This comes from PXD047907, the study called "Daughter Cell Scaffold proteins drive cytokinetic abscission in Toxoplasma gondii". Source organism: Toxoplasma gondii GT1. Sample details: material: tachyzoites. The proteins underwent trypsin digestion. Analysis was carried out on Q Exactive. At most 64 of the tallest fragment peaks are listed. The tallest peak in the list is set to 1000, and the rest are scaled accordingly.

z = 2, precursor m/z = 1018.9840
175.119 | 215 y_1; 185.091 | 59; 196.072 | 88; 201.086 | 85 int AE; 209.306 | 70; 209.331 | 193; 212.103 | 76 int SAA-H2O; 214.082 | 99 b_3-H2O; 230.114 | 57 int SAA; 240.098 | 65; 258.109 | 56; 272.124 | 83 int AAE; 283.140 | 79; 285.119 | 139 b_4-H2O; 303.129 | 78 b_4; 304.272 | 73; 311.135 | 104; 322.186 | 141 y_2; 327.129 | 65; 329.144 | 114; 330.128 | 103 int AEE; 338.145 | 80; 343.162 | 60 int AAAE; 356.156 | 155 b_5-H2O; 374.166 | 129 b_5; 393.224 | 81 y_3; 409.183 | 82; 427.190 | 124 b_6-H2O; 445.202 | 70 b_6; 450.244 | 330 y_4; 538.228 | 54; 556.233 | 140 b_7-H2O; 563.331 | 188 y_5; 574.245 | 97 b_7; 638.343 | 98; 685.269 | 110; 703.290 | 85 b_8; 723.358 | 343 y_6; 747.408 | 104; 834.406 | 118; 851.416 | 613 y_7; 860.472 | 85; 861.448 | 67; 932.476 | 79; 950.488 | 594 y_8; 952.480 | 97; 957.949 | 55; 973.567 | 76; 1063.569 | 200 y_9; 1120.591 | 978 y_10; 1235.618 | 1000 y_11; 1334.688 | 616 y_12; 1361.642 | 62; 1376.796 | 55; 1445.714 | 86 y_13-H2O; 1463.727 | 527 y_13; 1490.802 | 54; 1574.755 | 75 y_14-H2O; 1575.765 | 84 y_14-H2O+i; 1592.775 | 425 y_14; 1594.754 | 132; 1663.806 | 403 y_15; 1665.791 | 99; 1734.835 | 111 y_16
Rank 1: GSSAAAEEVDGLVQC[Carbamidomethyl]LGAFR
Confidence: 0.99
Modified residues: carbamidomethylation on C15; Formula: C85H137N25O31S; Matched intensity: 78%; Backbone bonds with an ion: 16 of 19; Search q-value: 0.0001; From protein: cysteine--tRNA ligase (TGGT1_299810, S7UGP2); Taxon: Toxoplasma gondii; Order not shown by the fragments: G1-A4